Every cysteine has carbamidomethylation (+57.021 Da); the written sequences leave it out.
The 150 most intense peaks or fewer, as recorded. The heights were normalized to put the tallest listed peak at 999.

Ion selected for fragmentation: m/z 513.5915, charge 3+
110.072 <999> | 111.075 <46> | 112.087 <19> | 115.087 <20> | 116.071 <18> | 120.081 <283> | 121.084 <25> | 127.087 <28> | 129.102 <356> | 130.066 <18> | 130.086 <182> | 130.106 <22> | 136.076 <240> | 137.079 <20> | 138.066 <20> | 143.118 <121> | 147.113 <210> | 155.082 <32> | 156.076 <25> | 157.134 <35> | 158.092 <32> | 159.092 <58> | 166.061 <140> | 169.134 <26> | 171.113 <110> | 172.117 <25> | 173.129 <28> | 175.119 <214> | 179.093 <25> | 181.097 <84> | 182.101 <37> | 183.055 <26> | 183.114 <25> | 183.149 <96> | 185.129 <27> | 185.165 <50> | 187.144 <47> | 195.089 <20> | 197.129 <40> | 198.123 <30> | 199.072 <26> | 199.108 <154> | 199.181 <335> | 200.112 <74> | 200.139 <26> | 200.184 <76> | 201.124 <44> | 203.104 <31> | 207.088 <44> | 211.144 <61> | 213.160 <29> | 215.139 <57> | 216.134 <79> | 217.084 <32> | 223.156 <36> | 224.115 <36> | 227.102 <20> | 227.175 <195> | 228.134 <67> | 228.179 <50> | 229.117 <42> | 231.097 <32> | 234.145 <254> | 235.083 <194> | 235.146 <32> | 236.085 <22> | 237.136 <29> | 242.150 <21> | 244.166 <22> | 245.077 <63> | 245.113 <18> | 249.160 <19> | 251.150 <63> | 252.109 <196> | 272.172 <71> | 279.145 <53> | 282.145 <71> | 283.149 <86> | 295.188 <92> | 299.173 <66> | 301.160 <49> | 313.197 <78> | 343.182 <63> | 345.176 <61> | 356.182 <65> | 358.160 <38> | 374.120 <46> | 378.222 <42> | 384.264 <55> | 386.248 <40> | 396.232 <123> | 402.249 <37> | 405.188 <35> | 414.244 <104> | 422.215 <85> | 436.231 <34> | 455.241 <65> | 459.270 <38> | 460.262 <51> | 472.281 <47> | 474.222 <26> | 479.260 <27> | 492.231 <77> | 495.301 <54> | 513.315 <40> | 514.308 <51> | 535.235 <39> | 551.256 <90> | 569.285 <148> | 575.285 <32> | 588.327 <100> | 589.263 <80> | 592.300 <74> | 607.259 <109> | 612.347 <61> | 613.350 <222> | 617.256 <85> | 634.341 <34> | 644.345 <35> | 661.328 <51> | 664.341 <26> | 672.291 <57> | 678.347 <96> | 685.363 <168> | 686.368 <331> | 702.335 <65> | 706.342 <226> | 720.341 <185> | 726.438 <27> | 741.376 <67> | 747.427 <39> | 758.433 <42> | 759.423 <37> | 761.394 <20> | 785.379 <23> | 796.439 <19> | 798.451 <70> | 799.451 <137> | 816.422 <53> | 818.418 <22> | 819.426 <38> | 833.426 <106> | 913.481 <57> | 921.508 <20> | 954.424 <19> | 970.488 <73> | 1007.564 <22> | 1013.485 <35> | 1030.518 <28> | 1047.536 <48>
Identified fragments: y1 at 147.113; y2 at 234.145; y4 at 492.231; y5 at 607.259; y6 at 720.341; y7 at 833.426; y8 at 970.488; b2 at 252.109; b4 at 422.215; b5 at 569.285; b6 at 706.342; b7 at 819.426; b9 at 1047.536; y1-H2O at 129.102; y1-NH3 at 130.086; y2-H2O at 216.134; y3-H2O at 345.176; y4-H2O at 474.222; y6-H2O at 702.335; b2-NH3 at 235.083; b4-NH3 at 405.188; b9-NH3 at 1030.518; a2 at 224.115; a6 at 678.347; LDE internal at 358.160; DEE internal at 374.120; HGIF internal at 455.241; HLLD internal at 479.260; immonium H at 110.072; immonium F at 120.081; immonium H+i at 111.075; immonium F+i at 121.084; y1-H2O+i at 130.106; y2+i at 235.146; b2-NH3+i at 236.085
Best match: NHGIFHLLDEESK (prob. 99%)
Elemental formula: C68H103N19O22; Calculated mass: 1537.7525 Da; Precursor mass error: +0.1 ppm; Order taken from the database: N1-H2, G3-I4

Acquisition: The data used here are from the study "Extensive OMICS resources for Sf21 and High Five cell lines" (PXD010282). Species listed for the study: Spodoptera frugiperda and Trichoplusia ni. Experimental condition: strain: Sf21; material: cells; extract: tryptic peptides, high pH reversed-phase prefractionated; method: MaxQuant Andromeda peak list, HCD FTMS. Proteins were proteolysed with trypsin. Fragments with a clear isotope pattern were recalculated as singly charged ions.